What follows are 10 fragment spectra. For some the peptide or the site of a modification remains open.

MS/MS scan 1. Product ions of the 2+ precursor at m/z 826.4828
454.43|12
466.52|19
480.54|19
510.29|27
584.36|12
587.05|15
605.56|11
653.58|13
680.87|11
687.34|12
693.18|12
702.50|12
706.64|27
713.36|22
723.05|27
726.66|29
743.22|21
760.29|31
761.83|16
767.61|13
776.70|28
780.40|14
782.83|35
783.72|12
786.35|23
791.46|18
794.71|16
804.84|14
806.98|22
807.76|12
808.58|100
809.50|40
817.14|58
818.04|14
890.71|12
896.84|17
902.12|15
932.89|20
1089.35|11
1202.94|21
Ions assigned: none made
Candidate peptides: no confident match

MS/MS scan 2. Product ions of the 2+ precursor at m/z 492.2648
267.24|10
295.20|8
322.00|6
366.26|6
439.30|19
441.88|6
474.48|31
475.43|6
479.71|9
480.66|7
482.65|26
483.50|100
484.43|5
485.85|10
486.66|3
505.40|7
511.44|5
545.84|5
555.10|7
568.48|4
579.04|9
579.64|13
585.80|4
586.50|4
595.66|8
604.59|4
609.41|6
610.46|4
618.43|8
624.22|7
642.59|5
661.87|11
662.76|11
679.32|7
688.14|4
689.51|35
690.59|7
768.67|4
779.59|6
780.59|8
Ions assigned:
y5	505.40
y6	618.43
y7	689.51
b2	295.20
b3	366.26
a2	267.24
precursor-18^2	483.50
y7 M+1	690.59
Candidate peptides:
1. FFALAESAK (40%)

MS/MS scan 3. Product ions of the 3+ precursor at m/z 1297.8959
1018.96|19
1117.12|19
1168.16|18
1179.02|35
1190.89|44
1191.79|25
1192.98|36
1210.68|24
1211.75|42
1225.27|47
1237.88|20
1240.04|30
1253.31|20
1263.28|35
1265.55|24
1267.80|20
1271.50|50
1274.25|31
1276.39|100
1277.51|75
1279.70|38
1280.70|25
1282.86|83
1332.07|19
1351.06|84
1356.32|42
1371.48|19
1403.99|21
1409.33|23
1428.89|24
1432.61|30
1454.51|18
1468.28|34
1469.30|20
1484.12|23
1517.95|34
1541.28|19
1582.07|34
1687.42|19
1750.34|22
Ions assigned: none made
Candidate peptides: unknown

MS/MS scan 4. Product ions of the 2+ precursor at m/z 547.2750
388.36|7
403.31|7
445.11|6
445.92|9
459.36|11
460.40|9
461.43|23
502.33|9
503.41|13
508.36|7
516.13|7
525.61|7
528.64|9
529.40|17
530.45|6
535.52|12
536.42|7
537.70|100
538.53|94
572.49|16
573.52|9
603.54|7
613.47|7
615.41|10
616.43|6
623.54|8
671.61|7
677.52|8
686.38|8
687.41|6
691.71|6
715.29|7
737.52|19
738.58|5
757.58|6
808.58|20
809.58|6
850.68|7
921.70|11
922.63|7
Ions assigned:
y3	508.36
y4	623.54
y5	737.52
y6	808.58
y7	921.70
y7^2	461.43
y5 M+1	738.58
y6 M+1	809.58
y7 M+1	922.63
Candidate peptides:
1. ATLANDFWR (85%)
Monoisotopic mass: 1092.5352 Da
Bonds covered: 5 of 8

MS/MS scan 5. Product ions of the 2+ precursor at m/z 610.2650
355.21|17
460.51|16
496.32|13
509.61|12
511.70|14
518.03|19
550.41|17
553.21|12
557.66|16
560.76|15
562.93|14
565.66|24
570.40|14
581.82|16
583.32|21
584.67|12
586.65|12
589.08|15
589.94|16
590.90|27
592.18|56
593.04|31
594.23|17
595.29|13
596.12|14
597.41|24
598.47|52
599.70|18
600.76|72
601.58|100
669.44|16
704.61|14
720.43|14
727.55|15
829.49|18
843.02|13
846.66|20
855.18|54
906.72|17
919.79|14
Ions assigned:
y4	496.32
y5	583.32
b5	550.41
precursor-18^2	601.58
Candidate peptides:
1. AAEDYSSSSFR (60%)

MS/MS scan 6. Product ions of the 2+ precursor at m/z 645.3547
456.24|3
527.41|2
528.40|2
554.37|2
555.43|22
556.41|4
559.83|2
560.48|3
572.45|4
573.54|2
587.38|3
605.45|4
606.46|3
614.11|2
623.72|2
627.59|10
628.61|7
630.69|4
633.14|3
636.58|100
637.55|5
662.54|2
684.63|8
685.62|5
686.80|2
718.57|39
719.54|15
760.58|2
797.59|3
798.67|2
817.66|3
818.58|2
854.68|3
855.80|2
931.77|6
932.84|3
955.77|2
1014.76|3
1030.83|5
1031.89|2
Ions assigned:
y6	718.57
y7	817.66
y8	931.77
y9	1030.83
b5	572.45
b4-17	456.24
b5-18	554.37
b5-17	555.43
precursor-18^2	636.58
b5-17 M+1	556.41
b5 M+1	573.54
y6 M+1	719.54
y7 M+1	818.58
y8 M+1	932.84
y9 M+1	1031.89
Candidate peptides:
1. QMVNVPSFLVR (90%)
Monoisotopic mass: 1288.6962 Da
Bonds covered: 4 of 10

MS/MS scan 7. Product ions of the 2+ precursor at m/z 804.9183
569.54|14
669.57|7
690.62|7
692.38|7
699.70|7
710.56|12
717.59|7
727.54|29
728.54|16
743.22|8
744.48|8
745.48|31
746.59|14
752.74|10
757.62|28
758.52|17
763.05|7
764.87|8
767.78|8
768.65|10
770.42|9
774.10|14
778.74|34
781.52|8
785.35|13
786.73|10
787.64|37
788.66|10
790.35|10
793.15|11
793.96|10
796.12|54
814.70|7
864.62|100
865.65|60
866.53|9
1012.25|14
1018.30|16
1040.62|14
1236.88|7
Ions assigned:
y5	569.54
y7	767.78
y8	864.62
b7	745.48
b10	1040.62
b12	1236.88
b7-18	727.54
a7	717.59
precursor-18^2	796.12
b7-18 M+1	728.54
b7 M+1	746.59
y8 M+1	865.65
Candidate peptides:
1. TETENGLPPTPVTPR (35%)

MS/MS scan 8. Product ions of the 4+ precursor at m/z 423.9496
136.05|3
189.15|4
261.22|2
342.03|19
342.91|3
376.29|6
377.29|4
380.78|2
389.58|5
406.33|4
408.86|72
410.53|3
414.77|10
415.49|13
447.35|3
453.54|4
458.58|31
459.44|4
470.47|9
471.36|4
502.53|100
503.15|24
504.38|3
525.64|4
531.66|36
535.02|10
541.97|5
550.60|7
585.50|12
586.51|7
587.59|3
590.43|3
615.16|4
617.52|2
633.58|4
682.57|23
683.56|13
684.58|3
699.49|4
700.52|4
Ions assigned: none made
Candidate peptides: no peptide assigned

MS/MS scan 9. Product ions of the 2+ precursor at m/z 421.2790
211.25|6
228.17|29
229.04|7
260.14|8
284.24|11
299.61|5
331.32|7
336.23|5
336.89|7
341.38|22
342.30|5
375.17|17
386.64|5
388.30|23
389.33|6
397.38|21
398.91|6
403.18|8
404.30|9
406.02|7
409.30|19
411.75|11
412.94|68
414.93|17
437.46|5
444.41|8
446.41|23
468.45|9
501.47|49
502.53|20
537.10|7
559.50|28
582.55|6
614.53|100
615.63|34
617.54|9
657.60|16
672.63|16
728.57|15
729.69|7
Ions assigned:
y2	260.14
y3	331.32
y4	388.30
y5	501.47
y7	657.60
y8	728.57
b3	284.24
b4	341.38
b7	582.55
y4 M+1	389.33
y5 M+1	502.53
y8 M+1	729.69
Candidate peptides:
1. LAVGLGAIK (95%)
Monoisotopic mass: 840.5433 Da
Bonds covered: 7 of 8

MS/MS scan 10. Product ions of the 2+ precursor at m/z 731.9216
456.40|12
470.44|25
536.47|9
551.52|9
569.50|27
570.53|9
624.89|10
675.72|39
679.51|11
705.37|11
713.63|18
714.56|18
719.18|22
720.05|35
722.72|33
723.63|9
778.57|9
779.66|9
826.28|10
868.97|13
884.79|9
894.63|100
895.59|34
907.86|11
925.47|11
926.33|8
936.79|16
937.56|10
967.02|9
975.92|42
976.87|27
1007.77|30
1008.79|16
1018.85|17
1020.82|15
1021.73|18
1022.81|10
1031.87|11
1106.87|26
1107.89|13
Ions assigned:
y8	894.63
y9	1007.77
y10	1106.87
b5	456.40
b6	569.50
b9	884.79
b10	1031.87
b6-18	551.52
precursor-18^2	722.72
b6 M+1	570.53
y8 M+1	895.59
y9 M+1	1008.79
y10 M+1	1107.89
Candidate peptides:
1. GSLVVIPAFFPSTK (35%)

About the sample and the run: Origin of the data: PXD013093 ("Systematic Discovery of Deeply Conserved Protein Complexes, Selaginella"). Sample species: Selaginella moellendorffii. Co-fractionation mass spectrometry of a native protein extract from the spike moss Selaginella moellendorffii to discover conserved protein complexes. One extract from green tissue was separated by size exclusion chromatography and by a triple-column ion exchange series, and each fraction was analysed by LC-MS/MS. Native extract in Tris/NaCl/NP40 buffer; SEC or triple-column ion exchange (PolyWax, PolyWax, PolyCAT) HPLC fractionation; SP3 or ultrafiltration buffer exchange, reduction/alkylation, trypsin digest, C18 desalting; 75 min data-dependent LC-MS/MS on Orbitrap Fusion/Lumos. Proteolysis was carried out with trypsin. Instrument used: Orbitrap Fusion Lumos. Low-resolution MS/MS; allow 0.5 m/z on fragment masses.